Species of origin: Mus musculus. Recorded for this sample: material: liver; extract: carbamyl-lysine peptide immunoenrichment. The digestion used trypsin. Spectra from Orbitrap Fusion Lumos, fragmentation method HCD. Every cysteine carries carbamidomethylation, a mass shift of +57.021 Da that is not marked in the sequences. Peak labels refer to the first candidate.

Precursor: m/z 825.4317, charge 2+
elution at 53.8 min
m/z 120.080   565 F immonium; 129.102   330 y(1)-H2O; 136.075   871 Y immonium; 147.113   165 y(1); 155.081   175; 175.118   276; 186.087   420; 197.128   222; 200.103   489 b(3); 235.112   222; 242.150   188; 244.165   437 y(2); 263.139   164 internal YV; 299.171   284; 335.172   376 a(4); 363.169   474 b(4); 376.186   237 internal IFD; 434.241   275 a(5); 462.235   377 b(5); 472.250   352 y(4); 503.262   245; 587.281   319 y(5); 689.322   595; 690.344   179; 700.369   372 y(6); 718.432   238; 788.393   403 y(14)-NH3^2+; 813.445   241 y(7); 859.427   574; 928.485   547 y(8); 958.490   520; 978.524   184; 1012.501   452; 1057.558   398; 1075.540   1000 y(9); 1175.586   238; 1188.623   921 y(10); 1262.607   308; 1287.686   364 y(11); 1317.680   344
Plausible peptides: {"GAAYVIFDIIDNNPK": 0.99}
Molecular formula: C76H116N18O23
Monoisotopic mass: 1648.8461 Da
Precursor mass error: +1.7 ppm
Backbone bonds with an ion: 11 of 14
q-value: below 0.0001
Protein: Phosphatidylcholine translocator ABCB4 (Abcb4, P21440)
Location: 359-373
Neutral mass: 1648.849 Da